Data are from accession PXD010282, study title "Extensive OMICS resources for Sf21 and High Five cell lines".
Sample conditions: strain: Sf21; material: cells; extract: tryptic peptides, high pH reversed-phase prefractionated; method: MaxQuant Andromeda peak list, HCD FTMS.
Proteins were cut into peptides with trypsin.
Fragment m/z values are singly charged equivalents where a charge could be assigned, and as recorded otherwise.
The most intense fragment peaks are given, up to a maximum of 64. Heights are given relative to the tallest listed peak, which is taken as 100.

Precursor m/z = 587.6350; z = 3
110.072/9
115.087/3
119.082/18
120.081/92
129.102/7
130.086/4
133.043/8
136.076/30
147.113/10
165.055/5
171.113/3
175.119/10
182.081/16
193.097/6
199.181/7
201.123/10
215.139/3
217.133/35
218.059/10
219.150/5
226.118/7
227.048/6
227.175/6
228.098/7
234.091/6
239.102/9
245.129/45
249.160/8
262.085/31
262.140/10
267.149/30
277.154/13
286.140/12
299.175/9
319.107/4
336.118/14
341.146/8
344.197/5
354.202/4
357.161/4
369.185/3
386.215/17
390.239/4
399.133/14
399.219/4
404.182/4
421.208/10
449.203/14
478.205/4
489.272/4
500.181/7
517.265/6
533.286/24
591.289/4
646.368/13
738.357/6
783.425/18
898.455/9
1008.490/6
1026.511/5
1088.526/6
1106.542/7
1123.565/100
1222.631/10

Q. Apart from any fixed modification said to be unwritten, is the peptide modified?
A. No reportable modification.

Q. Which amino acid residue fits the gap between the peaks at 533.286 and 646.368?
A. For a gap of 113.082, the match is leucine or isoleucine (L/I), with residue mass 113.084.

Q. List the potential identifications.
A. FFPFVPQDHLFPNR
Assignment confidence: 99%
Also possible: none

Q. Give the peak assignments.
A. imm H at 110.07, imm F at 120.08, y(1) at 175.12, int(FP-CO) at 217.13, int(PQ) at 226.12, int(FP) at 245.13, y(4)^2 at 267.15, int(PQD) at 341.15, int(PFV) at 344.20, y(3)-NH3 at 369.19, y(3) at 386.22, int(PQDH) at 478.21, y(4) at 533.29, int(PQDHL) at 591.29, y(5) at 646.37, int(PQDHLF) at 738.36, y(6) at 783.43, y(7) at 898.46, y(8)-H2O at 1008.49, y(8) at 1026.51, y(9)-NH3 at 1106.54, y(9) at 1123.57, y(10) at 1222.63

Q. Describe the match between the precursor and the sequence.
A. Calculation gives m/z 587.6351, hence an error of -0.2 ppm.

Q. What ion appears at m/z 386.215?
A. m/z 386.215: y(3), the last 3 residues (PNR), charge 1+.

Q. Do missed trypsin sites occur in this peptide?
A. No, none.

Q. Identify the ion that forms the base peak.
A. m/z 1123.565 = y(9); the last 9 residues (PQDHLFPNR), charge 1+.